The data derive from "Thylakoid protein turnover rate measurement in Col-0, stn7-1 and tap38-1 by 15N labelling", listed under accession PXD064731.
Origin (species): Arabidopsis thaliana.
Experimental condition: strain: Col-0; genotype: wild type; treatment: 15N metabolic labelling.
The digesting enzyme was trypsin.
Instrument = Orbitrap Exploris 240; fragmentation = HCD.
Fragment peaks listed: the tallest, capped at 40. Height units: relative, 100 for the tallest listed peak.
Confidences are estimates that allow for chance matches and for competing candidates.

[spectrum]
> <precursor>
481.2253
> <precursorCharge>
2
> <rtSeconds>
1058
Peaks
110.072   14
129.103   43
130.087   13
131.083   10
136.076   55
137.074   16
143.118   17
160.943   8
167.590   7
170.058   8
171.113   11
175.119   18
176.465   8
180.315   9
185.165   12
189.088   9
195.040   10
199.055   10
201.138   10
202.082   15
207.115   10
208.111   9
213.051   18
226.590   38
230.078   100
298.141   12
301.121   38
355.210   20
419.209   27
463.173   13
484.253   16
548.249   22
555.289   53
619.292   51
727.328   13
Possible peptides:
1. DNIAEPM[Oxidation]R, very high, 99%
PTMs: oxidation on M7; Formula: C38H64N12O15S; Theoretical neutral mass: 960.4335 Da; Precursor mass error: +2.7 ppm; Neutral mass: 960.436 Da; Residues the ladder does not order: D1-N2, P6-M7
Explained peaks: 230.078 -> b2, 555.289 -> y5-CH4SO, 619.292 -> y5, 419.209 -> y3, 548.249 -> y4, 355.210 -> y3-CH4SO, 213.051 -> b2-NH3, 175.119 -> y1, 484.253 -> y4-CH4SO, 202.082 -> a2, 298.141 -> internal AEP